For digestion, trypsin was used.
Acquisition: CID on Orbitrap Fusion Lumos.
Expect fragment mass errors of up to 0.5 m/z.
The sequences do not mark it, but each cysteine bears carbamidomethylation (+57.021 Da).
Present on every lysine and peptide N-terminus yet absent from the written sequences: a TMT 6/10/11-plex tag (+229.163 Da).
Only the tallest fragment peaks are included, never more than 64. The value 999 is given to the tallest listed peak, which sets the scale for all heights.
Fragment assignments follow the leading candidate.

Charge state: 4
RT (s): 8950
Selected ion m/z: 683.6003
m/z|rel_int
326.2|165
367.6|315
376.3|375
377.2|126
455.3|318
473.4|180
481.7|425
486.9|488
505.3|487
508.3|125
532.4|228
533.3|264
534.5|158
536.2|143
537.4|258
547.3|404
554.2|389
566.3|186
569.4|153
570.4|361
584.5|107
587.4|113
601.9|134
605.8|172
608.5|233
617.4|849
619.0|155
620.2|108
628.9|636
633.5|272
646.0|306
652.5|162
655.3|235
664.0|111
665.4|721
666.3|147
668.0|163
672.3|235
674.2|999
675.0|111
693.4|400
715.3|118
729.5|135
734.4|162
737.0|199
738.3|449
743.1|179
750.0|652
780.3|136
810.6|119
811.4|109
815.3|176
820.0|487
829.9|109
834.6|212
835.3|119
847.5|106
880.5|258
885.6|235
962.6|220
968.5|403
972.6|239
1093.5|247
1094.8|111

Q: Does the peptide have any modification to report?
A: Yes, it is modified: oxidation on M4.

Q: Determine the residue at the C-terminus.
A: Lysine, symbol K.

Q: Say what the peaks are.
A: 376.3 = y1; 505.3 = y2; 633.5 = y3; 972.6 = y6; 486.9 = y6^2+; 537.4 = y7^2+; 617.4 = y8^2+; 674.2 = y9^2+; 738.3 = y10^2+; 820.0 = y11^2+; 885.6 = y12^2+; 587.4 = b3; 734.4 = b4; 847.5 = b5; 962.6 = b6; 1093.5 = b7; 693.4 = b9^2+; 750.0 = b10^2+; 829.9 = b11^2+; 880.5 = b12^2+; 569.4 = b3-H2O; 729.5 = y4-NH3 or y10-H2O^2+

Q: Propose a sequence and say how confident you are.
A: FPLM[Oxidation]LDMYELCTPELQEK
Posterior probability: 0.99
Next best: n/a

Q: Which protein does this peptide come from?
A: Ubiquitin carboxyl-terminal hydrolase 14 (USP14, P54578), residues 349 to 366.

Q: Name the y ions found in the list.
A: y1, y2, y3, y6, y7, y8, y9, y10, y11 and y12.

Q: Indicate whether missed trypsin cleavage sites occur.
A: No, none.